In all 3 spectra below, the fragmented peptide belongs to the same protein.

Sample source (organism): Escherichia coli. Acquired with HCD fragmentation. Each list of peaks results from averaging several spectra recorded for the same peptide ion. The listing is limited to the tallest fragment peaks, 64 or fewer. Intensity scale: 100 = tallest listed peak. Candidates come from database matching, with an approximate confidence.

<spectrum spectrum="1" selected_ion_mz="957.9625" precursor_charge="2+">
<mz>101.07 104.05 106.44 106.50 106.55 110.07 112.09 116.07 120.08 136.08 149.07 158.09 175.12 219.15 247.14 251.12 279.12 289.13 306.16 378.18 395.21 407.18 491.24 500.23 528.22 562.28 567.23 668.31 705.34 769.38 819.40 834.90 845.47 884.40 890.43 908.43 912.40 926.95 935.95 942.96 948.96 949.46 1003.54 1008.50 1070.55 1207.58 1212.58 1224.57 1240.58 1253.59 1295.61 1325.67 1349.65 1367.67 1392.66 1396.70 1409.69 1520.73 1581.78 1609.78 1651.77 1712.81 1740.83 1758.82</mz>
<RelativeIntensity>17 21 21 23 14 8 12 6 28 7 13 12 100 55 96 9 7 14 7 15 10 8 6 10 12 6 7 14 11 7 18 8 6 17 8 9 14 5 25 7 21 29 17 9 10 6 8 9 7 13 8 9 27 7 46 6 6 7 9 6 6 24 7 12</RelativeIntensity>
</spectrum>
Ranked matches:
  VFMQPASEGTGIIAGGAMR plus a sodium ion in place of a proton (+21.982 Da), site not determined - 99%
Peak identities:
  175.12 y1
  247.14 b2
  219.15 a2
  1392.66 y15-NH3
  949.46 precursor-NH3^2
  120.08 Imm-F
  1712.81 a18
  104.05 Imm-M
  948.96 precursor-H2O^2
  1003.54 y11
  884.40 a8
  101.07 Imm-Q
  378.18 b3
  912.40 b8
  289.13 y2-NH3
  158.09 y1-NH3
  112.09 Imm-R-NH3
  705.34 y15^2
  1224.57 y13-NH3
  251.12 internal FM-CO
  1581.78 a17
  908.43 y18^2
  834.90 y17^2
  1295.61 y14-NH3
  1212.58 a12
  407.18 internal FMQ
  769.38 y16^2
  1520.73 b16-H2O
  1740.83 b18
  1240.58 b12
  279.12 internal FM
  306.16 y2
  1409.69 y15
  1609.78 b17
  491.24 y5
  562.28 y6
  845.47 y9
  1651.77 y17-NH3

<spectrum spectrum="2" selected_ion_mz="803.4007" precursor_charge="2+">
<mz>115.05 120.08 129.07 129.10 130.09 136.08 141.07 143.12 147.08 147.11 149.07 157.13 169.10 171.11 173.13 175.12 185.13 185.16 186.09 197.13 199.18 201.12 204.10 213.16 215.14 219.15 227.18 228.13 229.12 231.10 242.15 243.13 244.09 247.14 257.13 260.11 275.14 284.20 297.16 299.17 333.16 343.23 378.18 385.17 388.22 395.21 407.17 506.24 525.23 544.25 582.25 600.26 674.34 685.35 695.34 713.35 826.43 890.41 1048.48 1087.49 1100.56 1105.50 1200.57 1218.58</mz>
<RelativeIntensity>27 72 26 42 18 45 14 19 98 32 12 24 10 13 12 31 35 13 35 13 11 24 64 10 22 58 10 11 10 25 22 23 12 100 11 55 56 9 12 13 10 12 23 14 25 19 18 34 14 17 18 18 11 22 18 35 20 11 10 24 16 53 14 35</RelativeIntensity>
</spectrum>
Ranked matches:
  VFMQPASEGTGIIAGGA - 99%
Peak identities:
  247.14 b2
  147.08 y2
  120.08 Imm-F
  204.10 y3
  219.15 a2
  275.14 y4
  260.11 internal MQ
  1105.50 b11
  1218.58 b12
  186.09 y3-H2O
  185.13 internal IA
  506.24 b4
  115.05 internal GG
  129.07 y2-H2O
  388.22 y5
  1087.49 b11-H2O
  157.13 internal IA-CO
  378.18 b3
  242.15 internal IAG
  143.12 internal GI-CO
  407.17 internal FMQ
  1100.56 y13
  1200.57 b12-H2O
  385.17 internal PASE
  171.11 internal GI
  299.17 internal IAGG
  297.16 internal QPA
  674.34 b6
  257.13 y4-H2O
  890.41 b8
  199.18 internal II-CO
  169.10 internal PA
  1048.48 b10
  227.18 internal II
  284.20 internal GII

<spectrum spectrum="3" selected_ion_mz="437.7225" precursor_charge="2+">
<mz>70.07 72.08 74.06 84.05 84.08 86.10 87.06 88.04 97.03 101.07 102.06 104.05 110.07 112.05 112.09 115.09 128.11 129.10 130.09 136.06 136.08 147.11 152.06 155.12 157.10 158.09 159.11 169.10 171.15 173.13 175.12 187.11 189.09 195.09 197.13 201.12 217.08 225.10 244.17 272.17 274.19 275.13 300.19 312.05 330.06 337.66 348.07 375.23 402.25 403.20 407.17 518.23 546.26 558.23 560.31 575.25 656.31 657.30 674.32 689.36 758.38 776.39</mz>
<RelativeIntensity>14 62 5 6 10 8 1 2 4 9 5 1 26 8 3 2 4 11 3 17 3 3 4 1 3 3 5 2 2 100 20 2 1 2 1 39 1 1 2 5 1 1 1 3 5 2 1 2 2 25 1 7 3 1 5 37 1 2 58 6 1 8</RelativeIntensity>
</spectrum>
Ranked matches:
  TVVGDGNGR - 99%
Peak identities:
  173.13 a2
  72.08 Imm-V
  674.32 y7
  201.12 b2
  575.25 y6
  403.20 y4
  175.12 y1
  129.10 internal VG-CO
  518.23 y5
  74.06 a1
  157.10 internal VG
  112.09 Imm-R-NH3
  158.09 y1-NH3
  657.30 y7-NH3
  337.66 y7^2
  88.04 Imm-D
  558.23 y6-NH3
  656.31 y7-H2O
  87.06 Imm-N
  300.19 b3

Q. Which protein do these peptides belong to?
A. Small ribosomal subunit protein uS5 (rpsE, P0A7W1).

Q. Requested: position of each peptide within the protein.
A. TVVGDGNGR (37-45), VFMQPASEGTGIIAGGA (94-110), VFMQPASEGTGIIAGGAMR (94-112).

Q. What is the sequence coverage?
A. Covered residues: 28/167 (17%).